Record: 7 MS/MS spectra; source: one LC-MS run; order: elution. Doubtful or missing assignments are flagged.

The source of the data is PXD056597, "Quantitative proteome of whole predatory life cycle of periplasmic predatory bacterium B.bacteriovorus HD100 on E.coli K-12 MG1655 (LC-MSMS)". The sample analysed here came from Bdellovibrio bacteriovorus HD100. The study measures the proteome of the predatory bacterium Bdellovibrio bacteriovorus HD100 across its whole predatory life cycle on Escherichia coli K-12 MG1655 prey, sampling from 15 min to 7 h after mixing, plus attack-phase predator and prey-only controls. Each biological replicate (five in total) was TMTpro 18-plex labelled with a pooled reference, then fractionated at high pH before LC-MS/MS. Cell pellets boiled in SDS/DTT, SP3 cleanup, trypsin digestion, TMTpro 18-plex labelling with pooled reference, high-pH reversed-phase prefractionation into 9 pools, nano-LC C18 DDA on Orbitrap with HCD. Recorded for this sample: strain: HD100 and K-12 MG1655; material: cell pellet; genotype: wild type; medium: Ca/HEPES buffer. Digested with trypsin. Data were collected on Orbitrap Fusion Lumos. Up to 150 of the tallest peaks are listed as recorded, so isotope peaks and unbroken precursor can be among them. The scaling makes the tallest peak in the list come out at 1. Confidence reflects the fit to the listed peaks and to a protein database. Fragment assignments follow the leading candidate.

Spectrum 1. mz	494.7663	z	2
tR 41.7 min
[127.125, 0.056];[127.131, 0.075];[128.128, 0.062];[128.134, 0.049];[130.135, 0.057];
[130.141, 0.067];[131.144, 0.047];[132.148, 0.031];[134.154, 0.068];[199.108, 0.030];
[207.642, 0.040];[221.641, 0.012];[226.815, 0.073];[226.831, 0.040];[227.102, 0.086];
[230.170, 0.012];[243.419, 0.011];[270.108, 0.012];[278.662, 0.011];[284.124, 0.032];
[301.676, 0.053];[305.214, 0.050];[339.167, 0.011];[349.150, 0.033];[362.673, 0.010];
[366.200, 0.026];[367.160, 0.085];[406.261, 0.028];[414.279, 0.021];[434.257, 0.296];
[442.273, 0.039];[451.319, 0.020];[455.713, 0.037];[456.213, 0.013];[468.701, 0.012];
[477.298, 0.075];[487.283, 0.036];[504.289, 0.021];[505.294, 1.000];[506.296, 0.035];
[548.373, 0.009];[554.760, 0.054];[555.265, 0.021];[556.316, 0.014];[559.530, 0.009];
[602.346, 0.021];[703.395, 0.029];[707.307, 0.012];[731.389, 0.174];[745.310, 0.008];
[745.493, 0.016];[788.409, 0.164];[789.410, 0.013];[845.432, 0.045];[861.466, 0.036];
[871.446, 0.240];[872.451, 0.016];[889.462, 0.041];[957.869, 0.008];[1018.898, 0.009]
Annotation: none
Ranking: no peptide assigned

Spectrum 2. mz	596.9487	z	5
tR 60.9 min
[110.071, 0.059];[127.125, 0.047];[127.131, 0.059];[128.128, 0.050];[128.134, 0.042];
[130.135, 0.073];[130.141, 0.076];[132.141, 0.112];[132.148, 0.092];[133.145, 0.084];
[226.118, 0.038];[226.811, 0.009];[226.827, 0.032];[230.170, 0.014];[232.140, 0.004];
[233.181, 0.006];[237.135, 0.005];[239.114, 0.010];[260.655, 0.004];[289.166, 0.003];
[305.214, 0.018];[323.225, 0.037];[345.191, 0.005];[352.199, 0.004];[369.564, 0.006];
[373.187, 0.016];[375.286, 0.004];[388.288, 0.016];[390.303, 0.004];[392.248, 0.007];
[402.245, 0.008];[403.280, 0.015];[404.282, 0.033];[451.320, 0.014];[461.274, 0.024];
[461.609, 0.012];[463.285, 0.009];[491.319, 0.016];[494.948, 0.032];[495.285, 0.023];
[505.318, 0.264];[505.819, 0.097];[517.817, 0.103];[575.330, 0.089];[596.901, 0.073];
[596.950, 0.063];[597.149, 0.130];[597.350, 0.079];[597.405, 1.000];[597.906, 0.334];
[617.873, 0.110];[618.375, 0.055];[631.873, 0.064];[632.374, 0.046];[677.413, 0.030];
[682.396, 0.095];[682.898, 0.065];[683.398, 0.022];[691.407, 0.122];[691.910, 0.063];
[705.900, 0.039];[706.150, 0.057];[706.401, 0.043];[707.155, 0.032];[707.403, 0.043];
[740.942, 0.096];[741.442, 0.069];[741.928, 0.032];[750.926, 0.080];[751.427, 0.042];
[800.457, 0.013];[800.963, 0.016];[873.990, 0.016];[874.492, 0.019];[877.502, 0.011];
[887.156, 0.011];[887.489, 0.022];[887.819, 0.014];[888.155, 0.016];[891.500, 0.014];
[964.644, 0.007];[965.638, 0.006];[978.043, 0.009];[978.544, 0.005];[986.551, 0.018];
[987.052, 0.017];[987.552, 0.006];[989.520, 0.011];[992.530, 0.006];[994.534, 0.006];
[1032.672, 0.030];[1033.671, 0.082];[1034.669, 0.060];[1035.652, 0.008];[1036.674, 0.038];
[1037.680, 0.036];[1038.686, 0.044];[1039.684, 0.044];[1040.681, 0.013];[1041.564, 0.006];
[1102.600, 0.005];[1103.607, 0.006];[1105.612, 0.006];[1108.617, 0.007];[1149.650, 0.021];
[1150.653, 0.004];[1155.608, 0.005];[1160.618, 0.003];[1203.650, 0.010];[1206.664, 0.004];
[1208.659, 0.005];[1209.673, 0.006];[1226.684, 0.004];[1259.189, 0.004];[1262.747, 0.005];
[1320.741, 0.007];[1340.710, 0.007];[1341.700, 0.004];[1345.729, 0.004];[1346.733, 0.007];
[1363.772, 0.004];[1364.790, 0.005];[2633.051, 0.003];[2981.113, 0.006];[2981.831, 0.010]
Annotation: none
Ranking: unidentified

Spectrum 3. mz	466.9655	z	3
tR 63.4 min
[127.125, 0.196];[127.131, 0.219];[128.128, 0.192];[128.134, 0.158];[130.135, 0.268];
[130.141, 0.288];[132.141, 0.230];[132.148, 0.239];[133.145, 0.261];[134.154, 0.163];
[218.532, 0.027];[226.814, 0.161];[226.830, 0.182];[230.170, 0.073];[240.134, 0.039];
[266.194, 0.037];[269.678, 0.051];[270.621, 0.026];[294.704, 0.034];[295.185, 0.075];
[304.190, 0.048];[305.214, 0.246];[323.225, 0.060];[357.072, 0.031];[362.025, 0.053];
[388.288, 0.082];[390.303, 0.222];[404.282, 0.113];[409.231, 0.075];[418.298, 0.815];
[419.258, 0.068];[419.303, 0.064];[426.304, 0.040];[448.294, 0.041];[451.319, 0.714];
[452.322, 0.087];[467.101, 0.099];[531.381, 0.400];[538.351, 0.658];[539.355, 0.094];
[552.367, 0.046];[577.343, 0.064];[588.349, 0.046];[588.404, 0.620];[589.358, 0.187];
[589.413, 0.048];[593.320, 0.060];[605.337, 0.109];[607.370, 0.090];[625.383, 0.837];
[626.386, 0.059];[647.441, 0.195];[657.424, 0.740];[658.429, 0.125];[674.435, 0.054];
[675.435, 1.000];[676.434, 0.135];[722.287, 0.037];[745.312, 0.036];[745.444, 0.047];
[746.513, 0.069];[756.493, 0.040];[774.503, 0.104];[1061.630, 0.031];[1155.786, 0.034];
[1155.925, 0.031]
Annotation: y1 at 451.319; y2 at 538.351; y2^2 at 269.678; y3 at 625.383; b1 at 418.298; b2 at 531.381; b3 at 588.404; b4 at 675.435; b5 at 774.503; y3-H2O at 607.370; y3-H2O^2 at 304.190; b4-H2O at 657.424; b5-H2O at 756.493; a1 at 390.303; a4 at 647.441; a5 at 746.513; intact tag at 305.214; reporter at 127.125; reporter at 127.131; reporter at 128.128; reporter at 128.134; reporter at 130.135; reporter at 130.141; reporter at 132.141; reporter at 132.148; reporter at 133.145; reporter at 134.154; b1 isotope at 419.303; y1 isotope at 452.322; y2 isotope at 539.355; y3 isotope at 626.386; b4-H2O isotope at 658.429; b4 isotope at 676.434
Ranking:
* [+304.2071]-ILGSVSSK[+304.2071] (confidence 99%)
Precursor error: +0.5 ppm
Protein: DNA ligase (ligA, Q6MRL9)
Order not fixed by the main ion series: none

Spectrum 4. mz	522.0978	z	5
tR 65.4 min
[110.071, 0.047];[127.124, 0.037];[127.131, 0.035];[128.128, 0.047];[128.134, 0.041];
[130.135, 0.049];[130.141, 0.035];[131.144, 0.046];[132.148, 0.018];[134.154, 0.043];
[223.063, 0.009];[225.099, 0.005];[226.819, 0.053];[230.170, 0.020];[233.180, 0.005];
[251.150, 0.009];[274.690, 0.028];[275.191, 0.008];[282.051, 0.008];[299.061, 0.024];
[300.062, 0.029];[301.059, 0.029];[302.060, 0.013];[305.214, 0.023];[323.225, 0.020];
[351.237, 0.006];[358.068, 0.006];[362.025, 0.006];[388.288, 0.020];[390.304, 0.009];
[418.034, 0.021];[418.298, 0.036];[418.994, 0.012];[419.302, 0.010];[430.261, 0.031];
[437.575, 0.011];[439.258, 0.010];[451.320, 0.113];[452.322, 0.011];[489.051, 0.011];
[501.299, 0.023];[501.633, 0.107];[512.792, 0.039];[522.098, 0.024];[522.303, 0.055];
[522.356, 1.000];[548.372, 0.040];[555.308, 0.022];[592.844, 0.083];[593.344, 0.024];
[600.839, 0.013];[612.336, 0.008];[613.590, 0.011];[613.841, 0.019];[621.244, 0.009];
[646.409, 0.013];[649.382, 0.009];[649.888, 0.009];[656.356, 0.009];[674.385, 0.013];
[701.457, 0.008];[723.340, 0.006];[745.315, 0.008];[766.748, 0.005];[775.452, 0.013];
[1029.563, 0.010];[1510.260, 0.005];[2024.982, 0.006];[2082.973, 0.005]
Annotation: none
Ranking: no confident match

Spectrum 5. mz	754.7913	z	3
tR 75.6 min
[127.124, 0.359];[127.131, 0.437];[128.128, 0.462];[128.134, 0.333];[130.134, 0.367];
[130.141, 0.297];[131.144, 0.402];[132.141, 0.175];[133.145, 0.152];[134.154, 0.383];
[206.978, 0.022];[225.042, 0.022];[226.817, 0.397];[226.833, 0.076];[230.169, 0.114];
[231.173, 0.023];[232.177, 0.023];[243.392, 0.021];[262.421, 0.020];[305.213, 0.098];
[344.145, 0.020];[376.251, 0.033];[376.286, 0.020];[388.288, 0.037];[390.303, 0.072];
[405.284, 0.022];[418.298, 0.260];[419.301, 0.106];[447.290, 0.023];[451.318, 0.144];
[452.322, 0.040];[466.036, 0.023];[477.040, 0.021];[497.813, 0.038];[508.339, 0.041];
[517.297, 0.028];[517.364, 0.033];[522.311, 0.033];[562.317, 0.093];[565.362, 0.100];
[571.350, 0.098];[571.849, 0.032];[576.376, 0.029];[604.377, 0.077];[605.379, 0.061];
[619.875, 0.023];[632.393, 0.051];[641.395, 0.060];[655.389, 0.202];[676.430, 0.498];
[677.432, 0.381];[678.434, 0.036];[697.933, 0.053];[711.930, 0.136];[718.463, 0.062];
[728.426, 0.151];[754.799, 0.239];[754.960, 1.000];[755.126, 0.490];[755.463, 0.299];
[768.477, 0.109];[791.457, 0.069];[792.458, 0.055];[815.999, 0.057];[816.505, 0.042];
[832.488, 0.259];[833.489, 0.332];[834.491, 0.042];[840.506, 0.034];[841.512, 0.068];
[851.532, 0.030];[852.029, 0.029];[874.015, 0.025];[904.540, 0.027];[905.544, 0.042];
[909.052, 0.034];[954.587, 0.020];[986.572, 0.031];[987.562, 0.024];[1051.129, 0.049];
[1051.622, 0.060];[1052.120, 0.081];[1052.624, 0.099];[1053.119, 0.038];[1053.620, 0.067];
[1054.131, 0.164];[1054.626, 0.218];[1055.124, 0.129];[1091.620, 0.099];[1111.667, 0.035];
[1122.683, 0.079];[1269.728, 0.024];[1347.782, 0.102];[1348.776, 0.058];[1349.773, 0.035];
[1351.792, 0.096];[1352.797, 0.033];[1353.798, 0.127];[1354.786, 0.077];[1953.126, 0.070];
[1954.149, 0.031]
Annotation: none
Ranking: no confident match

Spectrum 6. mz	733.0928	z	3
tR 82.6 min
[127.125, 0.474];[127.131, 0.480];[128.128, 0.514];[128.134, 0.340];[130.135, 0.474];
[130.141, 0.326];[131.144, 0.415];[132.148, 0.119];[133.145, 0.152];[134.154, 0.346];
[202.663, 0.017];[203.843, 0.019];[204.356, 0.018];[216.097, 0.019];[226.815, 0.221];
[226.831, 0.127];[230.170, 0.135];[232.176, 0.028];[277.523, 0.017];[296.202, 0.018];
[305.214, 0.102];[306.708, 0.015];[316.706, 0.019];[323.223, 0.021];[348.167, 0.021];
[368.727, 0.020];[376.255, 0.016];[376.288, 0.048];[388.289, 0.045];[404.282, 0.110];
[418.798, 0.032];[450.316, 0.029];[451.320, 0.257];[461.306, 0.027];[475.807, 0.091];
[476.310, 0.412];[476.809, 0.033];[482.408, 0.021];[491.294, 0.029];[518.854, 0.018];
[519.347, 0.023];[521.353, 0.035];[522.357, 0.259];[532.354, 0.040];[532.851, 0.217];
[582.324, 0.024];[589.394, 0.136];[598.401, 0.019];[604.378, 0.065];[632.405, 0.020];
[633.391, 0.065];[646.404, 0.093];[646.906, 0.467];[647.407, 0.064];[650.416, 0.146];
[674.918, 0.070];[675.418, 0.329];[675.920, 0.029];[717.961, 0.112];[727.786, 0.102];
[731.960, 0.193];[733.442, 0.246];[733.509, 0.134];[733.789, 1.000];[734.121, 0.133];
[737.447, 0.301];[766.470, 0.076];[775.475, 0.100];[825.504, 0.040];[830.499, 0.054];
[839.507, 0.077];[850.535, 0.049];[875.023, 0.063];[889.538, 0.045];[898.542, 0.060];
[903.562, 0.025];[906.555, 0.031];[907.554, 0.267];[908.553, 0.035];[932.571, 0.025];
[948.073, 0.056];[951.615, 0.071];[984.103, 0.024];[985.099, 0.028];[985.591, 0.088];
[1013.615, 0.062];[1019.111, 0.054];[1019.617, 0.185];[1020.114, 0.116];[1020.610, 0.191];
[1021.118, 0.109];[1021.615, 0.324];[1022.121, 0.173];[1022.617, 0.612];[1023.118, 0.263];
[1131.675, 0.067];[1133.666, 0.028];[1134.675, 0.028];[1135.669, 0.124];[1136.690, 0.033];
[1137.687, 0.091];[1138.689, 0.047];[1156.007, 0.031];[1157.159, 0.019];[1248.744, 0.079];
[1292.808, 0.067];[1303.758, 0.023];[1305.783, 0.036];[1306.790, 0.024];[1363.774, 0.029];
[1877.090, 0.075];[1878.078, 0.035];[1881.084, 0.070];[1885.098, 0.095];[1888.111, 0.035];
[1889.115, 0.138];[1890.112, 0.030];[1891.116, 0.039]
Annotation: none
Ranking: none found
Some peaks fit a peptide that may have been co-isolated: [+304.2071]-VK[+304.2071]DLLDGLSQAK[+304.2071]/3 at m/z 733.79, with y1 at 451.320; y2 at 522.357; y3 at 650.416; y4 at 737.447; y5 at 850.535; y6 at 907.554; b3 at 951.615; y8 at 1135.669; y9 at 1248.744; b6 at 1292.808; y10 at 1363.774

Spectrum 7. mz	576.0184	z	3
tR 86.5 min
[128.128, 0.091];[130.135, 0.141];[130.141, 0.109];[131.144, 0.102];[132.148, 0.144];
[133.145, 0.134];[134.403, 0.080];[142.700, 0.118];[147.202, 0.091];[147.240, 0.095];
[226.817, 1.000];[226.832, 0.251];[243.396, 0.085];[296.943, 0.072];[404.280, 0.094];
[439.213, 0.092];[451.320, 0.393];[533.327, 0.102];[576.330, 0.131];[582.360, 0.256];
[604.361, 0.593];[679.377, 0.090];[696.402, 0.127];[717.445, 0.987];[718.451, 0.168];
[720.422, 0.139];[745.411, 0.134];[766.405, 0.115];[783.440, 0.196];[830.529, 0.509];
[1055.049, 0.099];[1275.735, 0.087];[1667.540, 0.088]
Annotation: y1 at 451.320; y2 at 582.360; y3 at 696.402; y4 at 783.440; b1 at 404.280; b2 at 533.327; b3 at 604.361; b4 at 717.445; b5 at 830.529; b9 at 1275.735; y3-NH3 at 679.377; y4-NH3 at 766.405; reporter at 128.128; reporter at 130.135; reporter at 130.141; reporter at 131.144; reporter at 132.148; reporter at 133.145; b4 isotope at 718.451
Ranking:
* [+304.2071]-VEALLLSNMK[+304.2071] (confidence 99%)
Precursor error: -1.3 ppm
Protein: Uncharacterized protein (B9G79_04770, A0A1Z3N629)
Order not fixed by the main ion series: none